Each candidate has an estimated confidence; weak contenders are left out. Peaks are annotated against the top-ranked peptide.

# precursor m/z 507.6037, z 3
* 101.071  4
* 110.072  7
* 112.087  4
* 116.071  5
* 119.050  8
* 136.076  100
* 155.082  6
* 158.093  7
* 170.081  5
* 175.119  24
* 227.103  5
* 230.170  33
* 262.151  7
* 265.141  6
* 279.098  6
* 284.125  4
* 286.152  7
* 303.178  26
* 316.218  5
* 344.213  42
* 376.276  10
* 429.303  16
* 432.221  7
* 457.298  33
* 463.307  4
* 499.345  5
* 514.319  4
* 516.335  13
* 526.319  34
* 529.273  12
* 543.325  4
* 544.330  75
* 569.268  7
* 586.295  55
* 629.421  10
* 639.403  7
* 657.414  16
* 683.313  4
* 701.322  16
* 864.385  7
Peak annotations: 101.071 [imm Q] | 112.087 [imm R-NH3] | 136.076 [imm Y] | 155.082 [GP internal] | 158.093 [y1-NH3] | 175.119 [y1] | 227.103 [PE internal] | 230.170 [cleaved tag] | 265.141 [y4²⁺] | 279.098 [YD internal] | 284.125 [GPE internal] | 286.152 [y2-NH3] | 303.178 [y2] | 316.218 [a1] | 344.213 [b1] | 429.303 [a2] | 432.221 [y3] | 457.298 [b2] | 516.335 [a3] | 526.319 [b3-H2O] | 529.273 [y4] | 544.330 [b3] | 569.268 [y5-NH3] | 586.295 [y5] | 629.421 [a4] | 639.403 [b4-H2O] | 657.414 [b4] | 683.313 [y6-H2O] | 701.322 [y6] | 864.385 [y7]
Proposed sequence: [TMT6plex]-NLSIYDGPEQR 99%
Mods: a TMT 6/10/11-plex tag on the N-terminus | Theoretical neutral mass: 1519.7834 Da | Error: +3.9 ppm | Matched intensity: 91% | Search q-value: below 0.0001 | From protein: Electron transfer flavoprotein-ubiquinone oxidoreductase, mitochondrial (Etfdh, Q921G7) | Residues: 548-558 | Species: Mus musculus | Neutral mass: 1519.789 Da | Order taken from the database: none

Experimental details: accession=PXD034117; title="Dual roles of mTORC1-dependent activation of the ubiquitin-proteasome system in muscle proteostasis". Biological source: Mus musculus. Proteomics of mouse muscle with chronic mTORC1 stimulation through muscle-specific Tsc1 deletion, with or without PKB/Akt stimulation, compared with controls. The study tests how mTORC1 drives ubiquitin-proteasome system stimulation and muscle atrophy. The sample: material: skeletal muscle. Digested with trypsin. The spectra were recorded on Q Exactive HF.